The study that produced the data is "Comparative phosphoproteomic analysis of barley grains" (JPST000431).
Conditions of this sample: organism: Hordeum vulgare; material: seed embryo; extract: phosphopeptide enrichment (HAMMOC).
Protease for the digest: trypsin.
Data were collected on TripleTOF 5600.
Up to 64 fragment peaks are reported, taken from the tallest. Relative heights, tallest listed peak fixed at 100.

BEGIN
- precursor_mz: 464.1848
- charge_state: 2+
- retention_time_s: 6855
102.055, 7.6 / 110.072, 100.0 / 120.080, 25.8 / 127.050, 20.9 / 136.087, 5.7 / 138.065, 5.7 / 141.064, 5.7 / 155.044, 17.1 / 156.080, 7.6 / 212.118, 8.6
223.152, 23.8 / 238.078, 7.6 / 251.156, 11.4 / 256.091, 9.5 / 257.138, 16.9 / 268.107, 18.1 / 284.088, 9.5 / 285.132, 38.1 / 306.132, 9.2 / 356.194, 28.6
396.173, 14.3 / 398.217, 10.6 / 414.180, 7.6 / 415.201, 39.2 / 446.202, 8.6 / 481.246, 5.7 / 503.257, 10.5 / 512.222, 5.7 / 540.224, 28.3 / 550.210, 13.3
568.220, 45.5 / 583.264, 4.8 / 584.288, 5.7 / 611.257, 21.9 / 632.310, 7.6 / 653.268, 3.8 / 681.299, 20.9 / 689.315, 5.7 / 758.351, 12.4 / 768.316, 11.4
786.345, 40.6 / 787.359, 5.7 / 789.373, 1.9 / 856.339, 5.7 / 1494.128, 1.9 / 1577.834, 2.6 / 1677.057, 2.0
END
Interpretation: AS[+79.9663]GEFHIS
Estimated confidence: low, 50%
Alternative assignments: AS[+79.9663]GEFHLS (low, 50%)
Neutral mass: 926.355 Da
Ions assigned, taking the likeliest candidate: imm. E at 102.06, imm. H at 110.07, imm. F at 120.08, b2-H3PO4 at 141.06, b6-H3PO4^2 at 306.13, y3 at 356.19, internal FHI at 398.22, internal EFH at 414.18, precursor-H3PO4^2 at 415.20, y4 at 503.26, b6-H3PO4 at 611.26, y5 at 632.31, y6 at 689.32, y7-H3PO4 at 758.35, y7 at 856.34